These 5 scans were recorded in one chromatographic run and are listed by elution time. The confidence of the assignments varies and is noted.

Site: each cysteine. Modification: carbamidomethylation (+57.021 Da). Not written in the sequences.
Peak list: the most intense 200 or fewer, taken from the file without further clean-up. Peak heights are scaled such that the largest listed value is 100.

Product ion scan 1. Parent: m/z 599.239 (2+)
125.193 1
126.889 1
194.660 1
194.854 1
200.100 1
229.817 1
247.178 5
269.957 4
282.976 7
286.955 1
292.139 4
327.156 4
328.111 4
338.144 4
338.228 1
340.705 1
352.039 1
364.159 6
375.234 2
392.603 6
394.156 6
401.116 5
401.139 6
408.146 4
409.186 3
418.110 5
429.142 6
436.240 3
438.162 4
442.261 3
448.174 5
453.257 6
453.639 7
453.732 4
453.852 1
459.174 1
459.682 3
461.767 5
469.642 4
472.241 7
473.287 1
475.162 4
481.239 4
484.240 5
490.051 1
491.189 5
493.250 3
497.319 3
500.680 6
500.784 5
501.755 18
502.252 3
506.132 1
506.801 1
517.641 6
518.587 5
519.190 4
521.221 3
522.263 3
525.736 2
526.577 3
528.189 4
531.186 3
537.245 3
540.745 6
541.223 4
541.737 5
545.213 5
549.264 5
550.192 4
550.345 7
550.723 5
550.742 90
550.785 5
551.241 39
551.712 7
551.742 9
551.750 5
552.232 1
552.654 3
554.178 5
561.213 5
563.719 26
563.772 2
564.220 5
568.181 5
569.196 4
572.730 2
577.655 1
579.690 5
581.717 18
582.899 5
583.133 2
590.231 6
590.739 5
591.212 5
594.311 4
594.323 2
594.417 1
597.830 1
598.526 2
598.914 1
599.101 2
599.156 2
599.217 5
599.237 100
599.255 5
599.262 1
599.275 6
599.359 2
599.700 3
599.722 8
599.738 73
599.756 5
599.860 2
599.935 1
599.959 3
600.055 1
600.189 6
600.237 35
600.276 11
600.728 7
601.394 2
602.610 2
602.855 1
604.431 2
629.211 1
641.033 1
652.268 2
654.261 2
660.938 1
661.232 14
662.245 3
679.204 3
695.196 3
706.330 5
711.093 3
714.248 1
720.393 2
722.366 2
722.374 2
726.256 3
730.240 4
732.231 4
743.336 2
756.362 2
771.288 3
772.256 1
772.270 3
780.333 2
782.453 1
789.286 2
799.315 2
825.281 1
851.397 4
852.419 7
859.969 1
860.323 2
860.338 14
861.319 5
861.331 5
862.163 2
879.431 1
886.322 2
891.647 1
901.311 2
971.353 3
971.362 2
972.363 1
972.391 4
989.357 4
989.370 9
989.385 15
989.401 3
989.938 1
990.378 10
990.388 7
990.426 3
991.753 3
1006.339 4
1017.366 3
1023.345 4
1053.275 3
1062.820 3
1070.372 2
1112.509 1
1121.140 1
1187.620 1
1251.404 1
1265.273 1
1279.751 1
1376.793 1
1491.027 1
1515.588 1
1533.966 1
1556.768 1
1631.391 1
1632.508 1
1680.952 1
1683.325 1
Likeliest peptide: AHEAQDAGY[Phospho]R
Match confidence: very high, 99%
Matched intensity: 21%
Peak annotations: 599.237 -> prec(2+), 563.719 -> y9(2+), 860.338 -> y7, 661.232 -> y5, 989.370 -> y8, 590.231 -> prec-H2O(2+), 401.116 -> y2-NH3, 564.220 -> y9(2+) isotope, 475.162 -> y3, 338.144 -> b3, 1023.345 -> b9, 1006.339 -> b9-NH3, 772.270 -> y6-NH3, 771.288 -> y6-H2O, 971.353 -> y8-H2O, 537.245 -> b5, 409.186 -> b4, 789.286 -> y6, 780.333 -> b8, 652.268 -> b6, 972.363 -> y8-H2O isotope

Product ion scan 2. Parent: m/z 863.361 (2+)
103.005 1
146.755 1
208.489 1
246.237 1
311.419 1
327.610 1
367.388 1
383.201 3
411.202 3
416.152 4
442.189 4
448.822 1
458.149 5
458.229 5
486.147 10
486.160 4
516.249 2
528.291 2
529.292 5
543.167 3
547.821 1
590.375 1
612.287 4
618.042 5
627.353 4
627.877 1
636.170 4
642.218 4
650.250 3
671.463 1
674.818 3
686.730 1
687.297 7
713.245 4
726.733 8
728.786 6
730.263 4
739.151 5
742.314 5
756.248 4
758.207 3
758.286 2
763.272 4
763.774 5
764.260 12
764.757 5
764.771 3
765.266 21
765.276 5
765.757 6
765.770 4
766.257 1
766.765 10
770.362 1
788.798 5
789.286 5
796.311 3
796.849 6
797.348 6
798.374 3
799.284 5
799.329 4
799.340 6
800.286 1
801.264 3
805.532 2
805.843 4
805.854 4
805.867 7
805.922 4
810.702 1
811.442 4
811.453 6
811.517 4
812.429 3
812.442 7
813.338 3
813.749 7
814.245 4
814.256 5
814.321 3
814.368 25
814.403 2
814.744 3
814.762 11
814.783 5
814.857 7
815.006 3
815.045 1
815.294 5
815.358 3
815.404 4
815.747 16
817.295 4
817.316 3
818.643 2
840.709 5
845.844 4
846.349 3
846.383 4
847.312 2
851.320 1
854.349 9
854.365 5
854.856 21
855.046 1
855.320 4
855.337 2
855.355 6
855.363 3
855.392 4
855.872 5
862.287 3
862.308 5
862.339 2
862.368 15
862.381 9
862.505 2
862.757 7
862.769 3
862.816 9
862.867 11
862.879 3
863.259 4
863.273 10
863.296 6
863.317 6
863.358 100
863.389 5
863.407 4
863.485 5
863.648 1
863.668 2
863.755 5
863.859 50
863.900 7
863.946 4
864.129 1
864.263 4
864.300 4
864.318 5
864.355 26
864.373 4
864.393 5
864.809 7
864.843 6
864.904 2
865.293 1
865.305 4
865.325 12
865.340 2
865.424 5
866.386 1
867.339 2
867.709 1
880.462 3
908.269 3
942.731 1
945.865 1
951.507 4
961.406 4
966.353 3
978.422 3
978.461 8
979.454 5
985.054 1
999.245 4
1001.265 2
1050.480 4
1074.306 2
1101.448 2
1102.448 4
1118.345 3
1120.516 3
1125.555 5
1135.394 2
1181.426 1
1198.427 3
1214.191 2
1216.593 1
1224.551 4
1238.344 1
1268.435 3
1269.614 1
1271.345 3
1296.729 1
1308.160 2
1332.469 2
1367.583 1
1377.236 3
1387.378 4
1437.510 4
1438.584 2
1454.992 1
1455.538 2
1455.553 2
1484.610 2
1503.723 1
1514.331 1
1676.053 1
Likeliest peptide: QDDGSSSAS[Phospho]PSVQGAPR
Match confidence: high, 85%
Matched intensity: 20%
Peak annotations: 863.358 -> prec(2+), 814.368 -> prec-H3PO4(2+), 486.147 -> b5-NH3, 854.349 -> prec-H2O(2+), 1125.555 -> y12-H3PO4, 811.442 -> y8, 799.329 -> y16(2+), 730.263 -> b8-H2O, 817.295 -> b9-H3PO4, 961.406 -> y9-NH3, 1437.510 -> b15-NH3, 627.353 -> y6, 951.507 -> y10-H3PO4, 1198.427 -> b12, 383.201 -> y4-NH3, 880.462 -> y9-H3PO4, 528.291 -> y5, 1367.583 -> y14, 1269.614 -> y14-H3PO4

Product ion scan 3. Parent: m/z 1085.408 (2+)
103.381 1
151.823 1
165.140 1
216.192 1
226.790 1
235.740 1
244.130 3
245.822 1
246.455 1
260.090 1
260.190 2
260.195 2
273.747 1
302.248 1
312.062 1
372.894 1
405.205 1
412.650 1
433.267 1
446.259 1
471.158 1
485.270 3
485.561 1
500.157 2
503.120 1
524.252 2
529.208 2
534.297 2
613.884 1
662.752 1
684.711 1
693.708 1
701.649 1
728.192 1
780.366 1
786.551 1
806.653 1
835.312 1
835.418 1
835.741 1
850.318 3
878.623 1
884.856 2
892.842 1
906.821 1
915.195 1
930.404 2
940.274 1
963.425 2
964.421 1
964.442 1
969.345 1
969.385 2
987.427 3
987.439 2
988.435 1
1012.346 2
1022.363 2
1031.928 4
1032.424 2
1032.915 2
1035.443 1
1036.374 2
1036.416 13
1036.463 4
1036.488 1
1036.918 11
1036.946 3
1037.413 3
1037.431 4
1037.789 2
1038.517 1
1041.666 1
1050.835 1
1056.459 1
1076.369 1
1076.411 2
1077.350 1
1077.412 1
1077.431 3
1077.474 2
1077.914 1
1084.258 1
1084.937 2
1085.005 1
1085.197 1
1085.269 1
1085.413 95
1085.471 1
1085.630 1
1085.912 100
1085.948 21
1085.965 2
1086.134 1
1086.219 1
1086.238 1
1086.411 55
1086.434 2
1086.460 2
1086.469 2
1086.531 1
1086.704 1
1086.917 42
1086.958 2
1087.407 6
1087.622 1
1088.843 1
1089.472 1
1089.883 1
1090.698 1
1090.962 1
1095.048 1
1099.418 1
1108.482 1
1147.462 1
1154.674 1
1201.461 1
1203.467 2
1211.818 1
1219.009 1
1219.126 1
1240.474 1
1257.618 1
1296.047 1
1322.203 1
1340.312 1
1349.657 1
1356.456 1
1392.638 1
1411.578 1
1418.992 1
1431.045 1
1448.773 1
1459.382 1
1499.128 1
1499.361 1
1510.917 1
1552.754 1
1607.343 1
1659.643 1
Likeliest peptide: KDS[Phospho]NELSDS[Phospho]AGEEDSADLK
Match confidence: low, 40%
Other contenders: KDSNELS[Phospho]DS[Phospho]AGEEDSADLK (very low, 35%); KDS[Phospho]NELSDSAGEEDS[Phospho]ADLK (very low, 5%); KDSNELS[Phospho]DSAGEEDS[Phospho]ADLK (very low, 5%)
Positional isomers that this scan does not fully resolve.
Peak annotations for the first candidate: 1036.416 -> prec-H3PO4(2+), 1036.918 -> prec-H3PO4(2+) isotope, 1037.413 -> prec-H3PO4(2+) 2nd isotope, 244.130 -> b2, 260.195 -> y2, 963.425 -> y9, 1012.346 -> b18(2+), 1076.411 -> prec-H2O(2+), 906.821 -> b17-H3PO4(2+), 446.259 -> y4, 1201.461 -> y11, 964.421 -> y9 isotope, 969.345 -> b8

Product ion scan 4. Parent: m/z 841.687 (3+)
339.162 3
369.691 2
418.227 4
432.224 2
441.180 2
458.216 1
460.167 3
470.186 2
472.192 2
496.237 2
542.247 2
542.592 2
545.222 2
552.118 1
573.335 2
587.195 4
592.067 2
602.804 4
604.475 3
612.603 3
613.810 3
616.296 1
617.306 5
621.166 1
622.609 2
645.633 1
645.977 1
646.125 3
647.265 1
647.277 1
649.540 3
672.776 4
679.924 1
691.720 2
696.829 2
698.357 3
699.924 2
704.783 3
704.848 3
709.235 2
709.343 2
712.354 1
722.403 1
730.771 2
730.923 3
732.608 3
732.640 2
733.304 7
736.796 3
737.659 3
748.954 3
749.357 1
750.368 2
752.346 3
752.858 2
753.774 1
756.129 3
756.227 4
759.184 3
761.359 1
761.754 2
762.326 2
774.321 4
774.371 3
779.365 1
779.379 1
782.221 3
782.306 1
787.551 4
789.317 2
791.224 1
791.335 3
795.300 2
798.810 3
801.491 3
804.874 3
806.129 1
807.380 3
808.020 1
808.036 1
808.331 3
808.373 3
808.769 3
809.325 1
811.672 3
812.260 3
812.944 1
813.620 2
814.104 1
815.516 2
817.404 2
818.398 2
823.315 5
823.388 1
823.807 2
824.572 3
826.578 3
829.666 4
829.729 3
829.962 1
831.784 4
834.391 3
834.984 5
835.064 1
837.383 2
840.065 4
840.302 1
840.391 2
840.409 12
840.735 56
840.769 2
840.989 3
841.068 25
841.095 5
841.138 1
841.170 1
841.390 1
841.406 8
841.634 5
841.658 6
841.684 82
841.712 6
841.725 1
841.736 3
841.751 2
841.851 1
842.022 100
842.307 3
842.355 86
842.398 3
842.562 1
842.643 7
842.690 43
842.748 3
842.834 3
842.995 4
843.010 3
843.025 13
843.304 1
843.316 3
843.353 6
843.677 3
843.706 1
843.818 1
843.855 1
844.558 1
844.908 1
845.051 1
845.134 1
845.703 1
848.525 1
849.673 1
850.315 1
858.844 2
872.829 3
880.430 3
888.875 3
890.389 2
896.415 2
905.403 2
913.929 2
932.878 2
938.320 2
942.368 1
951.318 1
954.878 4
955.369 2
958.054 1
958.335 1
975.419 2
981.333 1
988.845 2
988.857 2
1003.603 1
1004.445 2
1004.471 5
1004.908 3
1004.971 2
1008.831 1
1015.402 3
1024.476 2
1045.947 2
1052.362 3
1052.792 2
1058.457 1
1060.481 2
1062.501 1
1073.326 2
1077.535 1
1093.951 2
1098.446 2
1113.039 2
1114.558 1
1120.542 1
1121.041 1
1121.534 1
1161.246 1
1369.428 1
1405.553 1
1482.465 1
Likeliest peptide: TREEECHFY[Phospho]AGGQVYPGEASR
Match confidence: high, 90%
Matched intensity: 12%
Peak annotations: 841.684 -> prec(3+), 823.315 -> b13(2+), 872.829 -> b14(2+), 791.335 -> y14(2+), 545.222 -> b8(2+), 730.771 -> b11(2+), 762.326 -> y7-NH3, 1120.542 -> y11, 616.296 -> y6, 761.359 -> y7-H2O, 779.365 -> y7, 942.368 -> b7

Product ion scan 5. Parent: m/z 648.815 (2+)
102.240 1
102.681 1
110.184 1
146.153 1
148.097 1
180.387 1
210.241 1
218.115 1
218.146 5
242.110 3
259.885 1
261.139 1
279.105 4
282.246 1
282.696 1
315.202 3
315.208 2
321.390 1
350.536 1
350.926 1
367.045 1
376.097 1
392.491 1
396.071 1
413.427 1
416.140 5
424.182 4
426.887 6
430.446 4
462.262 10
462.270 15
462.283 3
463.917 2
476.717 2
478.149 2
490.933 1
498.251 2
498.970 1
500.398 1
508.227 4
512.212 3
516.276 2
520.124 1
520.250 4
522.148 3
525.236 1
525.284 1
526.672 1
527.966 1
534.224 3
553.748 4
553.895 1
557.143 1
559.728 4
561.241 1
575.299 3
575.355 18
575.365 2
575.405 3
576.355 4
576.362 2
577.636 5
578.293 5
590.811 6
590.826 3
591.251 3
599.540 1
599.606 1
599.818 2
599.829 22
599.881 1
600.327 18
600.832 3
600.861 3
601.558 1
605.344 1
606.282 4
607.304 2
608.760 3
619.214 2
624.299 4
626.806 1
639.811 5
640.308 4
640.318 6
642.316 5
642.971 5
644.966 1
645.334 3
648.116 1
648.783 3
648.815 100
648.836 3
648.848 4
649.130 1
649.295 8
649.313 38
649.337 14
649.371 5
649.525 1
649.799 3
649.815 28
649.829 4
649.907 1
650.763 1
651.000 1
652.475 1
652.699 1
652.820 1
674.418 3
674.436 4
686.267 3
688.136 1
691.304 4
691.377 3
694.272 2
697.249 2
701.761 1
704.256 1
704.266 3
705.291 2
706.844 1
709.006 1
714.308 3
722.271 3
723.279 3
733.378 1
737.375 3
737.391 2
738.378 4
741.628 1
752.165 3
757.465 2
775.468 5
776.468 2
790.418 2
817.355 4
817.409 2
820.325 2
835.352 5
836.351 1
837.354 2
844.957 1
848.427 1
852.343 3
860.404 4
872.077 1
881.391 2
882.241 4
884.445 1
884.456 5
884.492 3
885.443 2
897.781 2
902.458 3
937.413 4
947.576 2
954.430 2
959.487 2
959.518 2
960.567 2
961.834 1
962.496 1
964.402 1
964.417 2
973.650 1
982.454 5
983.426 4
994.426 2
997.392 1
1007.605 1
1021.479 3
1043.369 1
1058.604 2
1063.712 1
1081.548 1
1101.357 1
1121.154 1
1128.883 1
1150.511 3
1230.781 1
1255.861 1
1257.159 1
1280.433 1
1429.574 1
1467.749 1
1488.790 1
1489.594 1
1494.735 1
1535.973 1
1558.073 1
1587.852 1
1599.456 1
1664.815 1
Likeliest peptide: [Gln->pyro-Glu]-QKS[Phospho]DTVLFPAK
Match confidence: very high, 99%
Matched intensity: 41%
Peak annotations: 648.815 -> prec(2+), 599.829 -> prec-H3PO4(2+), 575.355 -> y5, 600.327 -> prec-H3PO4(2+) isotope, 462.270 -> y4, 640.318 -> prec-H2O(2+) isotope, 218.146 -> y2, 884.456 -> b8-H3PO4, 775.468 -> y7, 639.811 -> prec-H2O(2+), 835.352 -> b7, 817.355 -> b7-H2O, 640.308 -> prec-H2O(2+) isotope, 424.182 -> b4-H3PO4, 624.299 -> b6-H3PO4, 520.250 -> y9-H2O(2+), 576.355 -> y5 isotope, 600.832 -> prec-H3PO4(2+) 2nd isotope, 522.148 -> b4, 704.266 -> b6-H2O, 674.418 -> y6, 315.202 -> y3, 737.375 -> b7-H3PO4, 722.271 -> b6, 1150.511 -> b10, 694.272 -> a6, 757.465 -> y7-H2O, 776.468 -> y7 isotope, 959.518 -> y9-H3PO4, 964.417 -> b8-H2O, 836.351 -> b7 isotope, 525.236 -> b5-H3PO4

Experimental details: The sample was prepared from Homo sapiens. Sample details: strain: HEK293T; material: cell lysate; extract: TiO2 phosphopeptide enrichment. Digestion enzyme: trypsin.